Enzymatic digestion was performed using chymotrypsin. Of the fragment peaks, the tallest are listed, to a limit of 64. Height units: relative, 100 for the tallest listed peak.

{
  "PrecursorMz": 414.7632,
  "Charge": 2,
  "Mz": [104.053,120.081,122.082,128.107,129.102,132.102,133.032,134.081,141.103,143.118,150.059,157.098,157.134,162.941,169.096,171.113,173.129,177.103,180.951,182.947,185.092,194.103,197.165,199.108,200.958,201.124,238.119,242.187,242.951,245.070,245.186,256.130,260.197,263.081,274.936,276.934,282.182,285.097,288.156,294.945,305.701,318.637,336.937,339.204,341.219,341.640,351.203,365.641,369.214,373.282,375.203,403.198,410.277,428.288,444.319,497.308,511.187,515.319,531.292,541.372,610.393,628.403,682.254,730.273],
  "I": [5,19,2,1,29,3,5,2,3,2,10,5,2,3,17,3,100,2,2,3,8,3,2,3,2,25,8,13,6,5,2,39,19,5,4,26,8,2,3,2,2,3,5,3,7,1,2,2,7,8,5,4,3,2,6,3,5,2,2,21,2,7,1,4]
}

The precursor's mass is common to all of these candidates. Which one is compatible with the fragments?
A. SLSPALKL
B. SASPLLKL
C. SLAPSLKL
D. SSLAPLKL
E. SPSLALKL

(A)
Totals of matched b and y ions: 8 for A, 3 for B, 6 for C, 5 for D and 5 for E.

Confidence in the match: 0.99
Annotated peaks:
132.102,y1+
173.129,a2+
201.124,b2+
238.119,int. SPA-H2O
242.187,y2-H2O+
256.130,int. SPA
260.197,y2+
282.182,int. PAL
288.156,b3+
305.701,y6-H2O++
369.214,int. LSPA
373.282,y3+
410.277,int. PALK
444.319,y4+
541.372,y5+
610.393,y6-H2O+
628.403,y6+